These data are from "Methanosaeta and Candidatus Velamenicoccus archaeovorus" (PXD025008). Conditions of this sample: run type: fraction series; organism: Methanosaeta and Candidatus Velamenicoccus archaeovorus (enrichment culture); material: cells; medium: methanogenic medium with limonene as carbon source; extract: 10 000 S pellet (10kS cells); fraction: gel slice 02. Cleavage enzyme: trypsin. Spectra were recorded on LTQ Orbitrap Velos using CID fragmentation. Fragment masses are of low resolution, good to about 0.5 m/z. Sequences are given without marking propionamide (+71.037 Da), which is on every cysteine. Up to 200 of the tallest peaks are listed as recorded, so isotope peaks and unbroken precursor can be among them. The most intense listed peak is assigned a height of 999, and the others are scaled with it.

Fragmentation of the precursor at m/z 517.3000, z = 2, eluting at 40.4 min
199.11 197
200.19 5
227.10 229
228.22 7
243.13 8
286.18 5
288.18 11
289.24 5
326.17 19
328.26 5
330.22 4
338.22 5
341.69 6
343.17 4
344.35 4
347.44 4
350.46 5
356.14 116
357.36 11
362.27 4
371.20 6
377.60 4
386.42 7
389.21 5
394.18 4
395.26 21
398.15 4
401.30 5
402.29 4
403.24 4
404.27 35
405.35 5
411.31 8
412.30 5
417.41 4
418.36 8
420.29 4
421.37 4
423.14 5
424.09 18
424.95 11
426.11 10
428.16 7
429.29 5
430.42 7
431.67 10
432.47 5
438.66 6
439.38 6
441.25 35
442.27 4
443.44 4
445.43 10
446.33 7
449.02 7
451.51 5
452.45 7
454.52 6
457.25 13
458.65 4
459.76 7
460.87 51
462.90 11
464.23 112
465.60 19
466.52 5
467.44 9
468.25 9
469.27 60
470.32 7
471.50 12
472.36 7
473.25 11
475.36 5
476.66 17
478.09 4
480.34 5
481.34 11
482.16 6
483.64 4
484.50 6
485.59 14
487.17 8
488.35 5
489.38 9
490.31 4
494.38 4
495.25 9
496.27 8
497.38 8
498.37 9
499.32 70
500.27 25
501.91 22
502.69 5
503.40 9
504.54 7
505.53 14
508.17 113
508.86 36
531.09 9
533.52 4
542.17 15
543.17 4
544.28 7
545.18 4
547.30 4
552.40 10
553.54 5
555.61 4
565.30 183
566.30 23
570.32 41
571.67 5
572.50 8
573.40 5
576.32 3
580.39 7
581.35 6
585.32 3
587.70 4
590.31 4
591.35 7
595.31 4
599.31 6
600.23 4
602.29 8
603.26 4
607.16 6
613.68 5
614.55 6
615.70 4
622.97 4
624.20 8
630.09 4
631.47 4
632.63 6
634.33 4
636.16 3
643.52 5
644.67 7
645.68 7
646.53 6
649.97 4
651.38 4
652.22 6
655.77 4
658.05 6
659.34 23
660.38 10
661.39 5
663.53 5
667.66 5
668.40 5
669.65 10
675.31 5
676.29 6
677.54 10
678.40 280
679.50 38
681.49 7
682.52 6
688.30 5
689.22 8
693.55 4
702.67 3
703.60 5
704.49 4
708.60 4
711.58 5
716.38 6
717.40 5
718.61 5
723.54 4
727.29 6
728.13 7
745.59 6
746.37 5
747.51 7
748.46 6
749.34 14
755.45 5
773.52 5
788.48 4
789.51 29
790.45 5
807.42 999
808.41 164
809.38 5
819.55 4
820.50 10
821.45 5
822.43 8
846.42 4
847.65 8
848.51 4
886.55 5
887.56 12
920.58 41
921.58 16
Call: LLEITPGYK, 99%
Monoisotopic mass: 1032.5855 Da
Error: -0.1 ppm
Cleavages seen: 5 of 8
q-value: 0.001
Labelled peaks: a2 = 199.11; b2 = 227.10; b3 = 356.14; y7-H2O^2 = 395.26; y7^2 = 404.27; a4 = 441.25; y8^2 = 460.87; y4 = 464.23; b4 = 469.27; b4 13C = 470.32; parent-H2O^2 = 508.17; y5 = 565.30; y5 13C = 566.30; b5 = 570.32; y6 = 678.40; y6 13C = 679.50; y7-H2O = 789.51; y7-H2O 13C = 790.45; y7 = 807.42; y7 13C = 808.41; y8 = 920.58; y8 13C = 921.58